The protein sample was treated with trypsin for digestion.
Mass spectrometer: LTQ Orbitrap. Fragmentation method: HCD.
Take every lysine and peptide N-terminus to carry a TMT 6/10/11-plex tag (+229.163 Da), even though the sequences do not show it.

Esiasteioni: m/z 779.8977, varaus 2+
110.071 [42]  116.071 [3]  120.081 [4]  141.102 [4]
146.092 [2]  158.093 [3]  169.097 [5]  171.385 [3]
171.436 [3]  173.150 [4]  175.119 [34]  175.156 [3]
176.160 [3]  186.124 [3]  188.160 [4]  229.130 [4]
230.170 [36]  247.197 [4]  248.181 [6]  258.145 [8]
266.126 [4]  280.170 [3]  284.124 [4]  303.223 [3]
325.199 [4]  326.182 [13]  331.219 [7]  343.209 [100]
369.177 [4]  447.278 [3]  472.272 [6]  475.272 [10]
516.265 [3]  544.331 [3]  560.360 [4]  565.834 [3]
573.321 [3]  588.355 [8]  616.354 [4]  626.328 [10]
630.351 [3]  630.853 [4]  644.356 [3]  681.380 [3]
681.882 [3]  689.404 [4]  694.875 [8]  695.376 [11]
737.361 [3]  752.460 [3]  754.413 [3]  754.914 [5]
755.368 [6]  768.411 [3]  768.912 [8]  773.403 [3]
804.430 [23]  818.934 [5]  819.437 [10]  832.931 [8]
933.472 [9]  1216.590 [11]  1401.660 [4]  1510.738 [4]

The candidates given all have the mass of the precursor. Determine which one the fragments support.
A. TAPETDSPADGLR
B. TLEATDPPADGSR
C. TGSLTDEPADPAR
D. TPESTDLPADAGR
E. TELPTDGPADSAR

Pick C, TGSLTDEPADPAR. In terms of matched b and y ions, the counts are 2 for A, 2 for B, 11 for C, 3 for D and 2 for E.

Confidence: 99%
Peak labels:
175.119  y1
343.209  y3
626.328  y6
755.368  y7
331.219  b1
475.272  b3
588.355  b4
689.404  b5
804.430  b6
933.472  b7
1216.590  b10
158.093  y1-NH3
229.130  y2-NH3
325.199  y3-H2O
326.182  y3-NH3
737.361  y7-H2O
303.223  a1
447.278  a3
560.360  a4
141.102  int(PA-CO)
169.097  int(PA)
258.145  int(GSL)
284.124  int(PAD)
230.170  cleaved tag